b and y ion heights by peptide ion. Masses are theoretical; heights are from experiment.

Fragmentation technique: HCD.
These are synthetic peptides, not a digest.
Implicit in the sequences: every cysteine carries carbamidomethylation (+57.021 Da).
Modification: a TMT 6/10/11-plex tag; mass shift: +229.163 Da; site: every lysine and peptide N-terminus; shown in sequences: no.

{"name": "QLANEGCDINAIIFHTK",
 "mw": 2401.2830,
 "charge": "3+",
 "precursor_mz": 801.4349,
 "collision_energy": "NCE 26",
 "masses": [307.6948, 358.2288, 376.2757, 381.2290, 437.7710, 471.3128, 477.3234, 494.3131, 529.8316, 542.3500, 586.8531, 614.3823, 643.3951, 656.3929, 761.4507, 785.4355, 809.4346, 842.4570, 874.5348, 930.9774, 963.4907, 966.4960, 987.6189, 1002.4876, 1014.0145, 1023.0380, 1058.6560, 1117.5145, 1172.6989, 1230.5986, 1344.6415, 1415.6786, 1528.7627, 1641.8468, 1788.9152],
 "heights": [33, 13, 31, 31, 36, 10, 67, 18, 10, 18, 13, 82, 21, 13, 100, 21, 8, 8, 74, 5, 18, 5, 18, 8, 15, 8, 8, 36, 10, 13, 5, 15, 13, 5, 5],
 "label": ["y3++", "b1", "y1", "y4++", "y5++", "b2", "y2", "y6++", "y7++", "b3", "y8++", "y3", "y9++", "b4", "y4", "b5", "y12++", "b6", "y5", "y14++", "b15++", "y15++", "y6", "b7", "b16++", "y16++", "y7", "b8", "y8", "b9", "b10", "b11", "b12", "b13", "b14"]}

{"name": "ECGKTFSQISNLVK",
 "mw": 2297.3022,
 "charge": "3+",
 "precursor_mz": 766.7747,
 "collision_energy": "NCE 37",
 "masses": [359.2128, 376.2757, 467.2650, 475.3441, 517.7889, 519.2435, 588.4282, 591.3231, 634.8391, 698.8684, 702.4711, 755.4104, 789.5032, 798.9265, 855.9479, 902.5872, 912.4899, 933.5228, 962.0242, 970.5556, 1030.6458, 1034.5704, 1117.6779, 1181.6389, 1264.7462, 1365.7939, 1396.7295, 1509.8136],
 "heights": [19, 100, 12, 46, 15, 6, 24, 22, 28, 98, 25, 42, 70, 30, 58, 25, 35, 5, 17, 15, 7, 6, 16, 3, 4, 5, 9, 3],
 "label": ["b1", "y1", "b4++", "y2", "b5++", "b2", "y3", "b6++", "b7++", "b8++", "y4", "b9++", "y5", "b10++", "b11++", "y6", "b12++", "b4", "b13++", "y13++", "y7", "b5", "y8", "b6", "y9", "y10", "b8", "b9"]}

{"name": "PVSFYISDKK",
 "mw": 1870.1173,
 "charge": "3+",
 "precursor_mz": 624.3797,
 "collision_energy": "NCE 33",
 "masses": [367.2704, 376.2757, 424.7839, 426.2914, 468.2999, 513.3234, 524.8420, 606.3737, 660.3918, 679.9078, 723.4238, 733.5336, 748.4317, 772.9581, 823.4551, 935.5926, 936.5392, 1048.6766, 1138.5981],
 "heights": [100, 19, 7, 13, 15, 8, 9, 13, 10, 13, 24, 5, 6, 7, 8, 10, 5, 3, 13],
 "label": ["y2++", "y1", "y3++", "b2", "y4++", "b3", "y5++", "y6++", "b4", "y7++", "y8++", "y2", "b9++", "y9++", "b5", "y4", "b6", "y5", "b8"]}

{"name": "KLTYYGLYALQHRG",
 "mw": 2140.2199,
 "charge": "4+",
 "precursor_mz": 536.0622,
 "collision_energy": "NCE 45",
 "masses": [232.1404, 294.2177, 350.7597, 369.1993, 401.2836, 482.8152, 497.2579, 564.3469, 587.4281, 592.8576, 610.3420, 649.3997, 681.3791, 844.4424, 964.6232, 1184.7080],
 "heights": [7, 5, 10, 20, 39, 45, 26, 34, 4, 100, 20, 13, 24, 8, 4, 5],
 "label": ["y2", "b1++", "b2++", "y3", "b3++", "b4++", "y4", "b5++", "b1", "b6++", "y5", "b7++", "y6", "y7", "b4", "b6"]}

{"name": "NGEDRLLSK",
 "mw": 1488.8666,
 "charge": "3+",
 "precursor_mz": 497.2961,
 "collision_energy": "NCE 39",
 "masses": [344.2131, 376.2757, 401.2063, 423.2921, 457.7483, 463.3078, 480.8056, 514.2903, 530.2772, 545.3269, 557.8063, 573.8376, 576.3918, 645.3041, 689.4759],
 "heights": [19, 56, 42, 93, 4, 100, 77, 11, 56, 3, 6, 15, 56, 46, 30],
 "label": ["b1", "y1", "b5++", "y5++", "b6++", "y2", "y6++", "b7++", "b3", "y7++", "b8++", "y8++", "y3", "b4", "y4"]}

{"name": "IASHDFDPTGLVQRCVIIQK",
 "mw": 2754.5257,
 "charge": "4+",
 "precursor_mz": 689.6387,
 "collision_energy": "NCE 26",
 "masses": [376.2757, 377.2083, 450.7425, 504.3343, 508.2560, 556.7823, 581.0167, 617.4184, 637.3842, 676.0175, 686.9185, 713.7121, 771.9712, 822.4951, 871.0214, 928.5349, 1002.0691, 1015.5046],
 "heights": [10, 29, 14, 10, 100, 5, 19, 5, 5, 10, 5, 10, 10, 10, 62, 14, 5, 10],
 "label": ["y1", "b5++", "b6++", "y2", "b7++", "b8++", "y13+++", "y3", "y8++", "b16+++", "y9++", "b17+++", "y11++", "y12++", "y13++", "y14++", "y15++", "b7"]}

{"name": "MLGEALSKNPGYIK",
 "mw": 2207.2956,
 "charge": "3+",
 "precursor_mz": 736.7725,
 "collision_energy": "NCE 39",
 "masses": [361.2107, 376.2757, 403.7523, 474.2948, 489.3598, 531.3162, 639.4027, 644.8886, 652.4232, 660.3588, 682.9188, 701.9100, 709.4446, 739.4608, 750.4365, 774.9793, 778.9471, 806.4974, 839.5006, 844.4800, 860.4788, 868.0114, 917.0209, 920.5403, 924.5534, 931.5120, 1277.7982, 1402.8129],
 "heights": [70, 100, 3, 31, 36, 18, 10, 29, 16, 43, 16, 65, 26, 8, 6, 16, 15, 99, 4, 22, 11, 16, 8, 18, 19, 15, 3, 3],
 "label": ["b1", "y1", "y5++", "b2", "y2", "b3", "y7++", "b8++", "y3", "b4", "y8++", "b9++", "y4", "y9++", "b10++", "y10++", "b11++", "y5", "y11++", "b6", "b12++", "y12++", "b13++", "y6", "y13++", "b7", "y7", "b9"]}

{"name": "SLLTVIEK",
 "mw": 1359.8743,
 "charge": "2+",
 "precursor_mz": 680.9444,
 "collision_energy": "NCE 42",
 "masses": [317.2022, 376.2757, 409.7629, 430.2863, 505.3183, 543.3704, 618.4024, 644.4180, 717.4708, 743.4865, 818.5185, 856.5705, 931.6025, 985.6131, 1044.6866],
 "heights": [100, 65, 9, 92, 59, 68, 61, 87, 23, 54, 36, 26, 19, 10, 6],
 "label": ["b1", "y1", "y5++", "b2", "y2", "b3", "y3", "b4", "y4", "b5", "y5", "b6", "y6", "b7", "y7"]}

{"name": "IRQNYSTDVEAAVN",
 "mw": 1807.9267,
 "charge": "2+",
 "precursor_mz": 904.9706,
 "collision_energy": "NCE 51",
 "masses": [133.0608, 232.1292, 343.2543, 499.3554, 546.8036, 604.3171, 627.4139, 653.8513, 741.4569, 904.5202, 1092.6000, 1207.6268],
 "heights": [39, 5, 26, 14, 11, 100, 6, 2, 7, 1, 1, 14],
 "label": ["y1", "y2", "b1", "b2", "b7++", "b8++", "b3", "b9++", "b4", "b5", "b7", "b8"]}